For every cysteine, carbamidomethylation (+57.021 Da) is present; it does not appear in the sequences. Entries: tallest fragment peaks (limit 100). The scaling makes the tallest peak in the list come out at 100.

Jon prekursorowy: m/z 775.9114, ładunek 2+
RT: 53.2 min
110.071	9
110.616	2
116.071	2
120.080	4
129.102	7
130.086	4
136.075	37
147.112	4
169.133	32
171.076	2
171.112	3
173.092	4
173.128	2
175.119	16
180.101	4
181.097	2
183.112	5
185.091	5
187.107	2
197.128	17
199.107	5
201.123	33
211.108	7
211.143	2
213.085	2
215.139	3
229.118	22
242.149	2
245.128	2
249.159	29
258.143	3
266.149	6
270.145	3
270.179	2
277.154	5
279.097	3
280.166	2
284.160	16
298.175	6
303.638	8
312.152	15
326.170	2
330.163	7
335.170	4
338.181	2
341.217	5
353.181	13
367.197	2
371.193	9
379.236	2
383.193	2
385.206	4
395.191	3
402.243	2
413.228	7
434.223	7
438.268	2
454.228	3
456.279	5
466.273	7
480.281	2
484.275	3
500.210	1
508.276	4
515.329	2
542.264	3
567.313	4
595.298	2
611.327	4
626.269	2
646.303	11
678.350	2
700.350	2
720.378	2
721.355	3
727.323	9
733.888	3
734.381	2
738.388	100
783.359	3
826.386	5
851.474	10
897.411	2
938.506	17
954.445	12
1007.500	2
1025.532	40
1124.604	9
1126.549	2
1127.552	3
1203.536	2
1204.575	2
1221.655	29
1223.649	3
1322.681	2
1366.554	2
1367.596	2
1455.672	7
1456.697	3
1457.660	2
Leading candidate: EVTPVSSIPVETHR
Est. probability: 0.99
Could also be: -
Mods: none | Elemental formula: C67H111N19O23 | Precursor mass error: -1.1 ppm | Explained intensity: 61% | Cleavages seen: 10 of 13 | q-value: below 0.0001 | From protein: Endoplasmic reticulum transmembrane helix translocase (ATP13A1, Q9HD20) | Location: 556-569 | Protein's organism: Homo sapiens | Precursor neutral mass: 1549.808 Da | Residues the ladder does not order: E1-V2, P9-V10, T12-H13
Ions assigned: 738.388 [y6], 1025.532 [y9], 201.123 [a2], 169.133 [internal PV-CO], 1221.655 [y11], 229.118 [b2], 197.128 [internal PV], 938.506 [y8], 284.160 [internal PVS], 175.119 [y1], 312.152 [b3-H2O], 851.474 [y7], 371.193 [internal PVSS], 110.071 [Imm-H], 1124.604 [y10], 211.108 [b2-H2O], 330.163 [b3], 413.228 [y3], 266.149 [internal PVS-H2O], 298.175 [internal VTP], 199.107 [internal TP], 385.206 [internal TPVS], 508.276 [b5-H2O], 611.327 [y11 2+], 484.275 [internal PVSSI], 542.264 [y4], 171.112 [internal TP-CO], 721.355 [y6-NH3], 280.166 [internal VTP-H2O], 326.170 [internal PVE], 720.378 [y6-H2O], 211.143 [internal IP], 700.350 [b7], 187.107 [internal VS], 595.298 [b6-H2O], 181.097 [internal TP-H2O]

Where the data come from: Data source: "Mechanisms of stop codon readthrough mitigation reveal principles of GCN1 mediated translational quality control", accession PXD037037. The study's record names Caenorhabditis elegans and Homo sapiens. Digestion: trypsin. Which instrument and fragmentation? Q Exactive HF and HCD.